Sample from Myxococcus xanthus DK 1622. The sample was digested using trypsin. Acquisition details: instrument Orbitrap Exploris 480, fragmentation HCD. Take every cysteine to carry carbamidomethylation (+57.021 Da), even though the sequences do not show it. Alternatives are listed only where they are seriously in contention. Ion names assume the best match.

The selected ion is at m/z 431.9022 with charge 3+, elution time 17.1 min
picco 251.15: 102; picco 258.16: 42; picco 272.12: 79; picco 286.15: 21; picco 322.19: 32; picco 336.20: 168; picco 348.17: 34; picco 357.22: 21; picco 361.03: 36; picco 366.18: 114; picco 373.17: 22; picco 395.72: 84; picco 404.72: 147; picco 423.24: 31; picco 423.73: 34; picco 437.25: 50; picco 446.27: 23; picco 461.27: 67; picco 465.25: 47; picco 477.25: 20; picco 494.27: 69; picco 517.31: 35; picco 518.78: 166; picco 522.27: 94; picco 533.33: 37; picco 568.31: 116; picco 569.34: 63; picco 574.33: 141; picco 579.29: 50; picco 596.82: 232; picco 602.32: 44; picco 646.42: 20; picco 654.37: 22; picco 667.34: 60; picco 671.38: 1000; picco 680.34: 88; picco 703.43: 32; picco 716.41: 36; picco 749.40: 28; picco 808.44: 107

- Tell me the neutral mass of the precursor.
  Computed: 1292.685 Da. Method: (m/z − 1.00728) × 3.

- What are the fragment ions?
  446.27 [y4] | 517.31 [y5] | 574.33 [y6] | 671.38 [y7] | 336.20 [y7²⁺] | 808.44 [y8] | 404.72 [y8²⁺] | 461.27 [y9²⁺] | 518.78 [y10²⁺] | 568.31 [y11²⁺] | 596.82 [y12²⁺] | 373.17 [b4] | 395.72 [y8-H2O²⁺] | 251.15 [int IH] | 272.12 [int GVD] | 366.18 [int DIH] | 465.25 [int VDIH]

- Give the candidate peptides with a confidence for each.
  - TGVDIHPGATIGR [very high, 99%]

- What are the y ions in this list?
  y4, y5, y6, y7, y8, y9, y10, y11 and y12.

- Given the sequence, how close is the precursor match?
  Error in ppm: +0.8 (calculated m/z 431.9018).

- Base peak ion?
  For m/z 671.38, the assignment is y7: the last 7 residues (PGATIGR), charge 1+.

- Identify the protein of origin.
  Serine O-acetyltransferase (MXAN_1572, Q1DBZ9), residues 158 to 170.